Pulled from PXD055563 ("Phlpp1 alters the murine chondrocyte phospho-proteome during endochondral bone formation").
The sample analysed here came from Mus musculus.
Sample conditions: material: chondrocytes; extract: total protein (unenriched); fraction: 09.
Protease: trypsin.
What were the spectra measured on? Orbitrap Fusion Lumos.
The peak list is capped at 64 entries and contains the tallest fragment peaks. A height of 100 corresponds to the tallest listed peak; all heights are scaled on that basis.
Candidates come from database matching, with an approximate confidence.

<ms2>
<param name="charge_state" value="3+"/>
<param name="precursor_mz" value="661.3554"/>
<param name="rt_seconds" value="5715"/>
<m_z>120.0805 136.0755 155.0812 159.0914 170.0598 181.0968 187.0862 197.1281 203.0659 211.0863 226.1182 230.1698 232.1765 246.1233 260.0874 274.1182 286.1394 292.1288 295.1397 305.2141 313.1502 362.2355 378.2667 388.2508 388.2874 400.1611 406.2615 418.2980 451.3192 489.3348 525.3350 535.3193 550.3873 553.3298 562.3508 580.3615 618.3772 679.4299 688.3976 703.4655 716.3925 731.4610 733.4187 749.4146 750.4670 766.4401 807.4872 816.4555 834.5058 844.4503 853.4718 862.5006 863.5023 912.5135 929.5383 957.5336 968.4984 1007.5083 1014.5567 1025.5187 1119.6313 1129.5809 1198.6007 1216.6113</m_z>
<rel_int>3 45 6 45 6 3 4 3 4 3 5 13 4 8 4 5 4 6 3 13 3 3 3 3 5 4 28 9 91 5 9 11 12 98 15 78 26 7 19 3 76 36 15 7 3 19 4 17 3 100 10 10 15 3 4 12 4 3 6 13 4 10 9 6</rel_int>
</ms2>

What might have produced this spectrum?
- (+304.21)-TFYQIGDSWEK(+304.21), 99%

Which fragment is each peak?
844.45 b4 | 553.33 b2 | 451.32 y1 | 580.36 y2 | 716.39 b3 | 159.09 immonium W | 136.08 immonium Y | 406.26 b1 | 766.44 y3 | 688.40 a3 | 816.46 a4 | 562.35 y2-H2O | 305.21 whole tag | 1025.52 y6 | 957.53 b5 | 535.32 b2-H2O | 1129.58 b7 | 853.47 y4 | 525.34 a2 | 1198.60 b8-H2O | 246.12 int SW-CO | 749.41 y3-NH3 | 1014.56 b6 | 292.13 int YQ | 1216.61 b8 | 274.12 int SW | 968.50 y5 | 260.09 int GDS | 203.07 int DS | 286.14 int IGD | 929.54 a5 | 120.08 immonium F | 1007.51 y6-H2O | 378.27 a1
Probable second peptide in the scan: (+304.21)-IAELMPGASGAEVK(+304.21) [z=3] - 489.33 b2 | 550.39 y2 | 618.38 b3 | 679.43 y3 | 731.46 b4 | 750.47 y4 | 807.49 y5 | 862.50 b5 | 1119.63 y9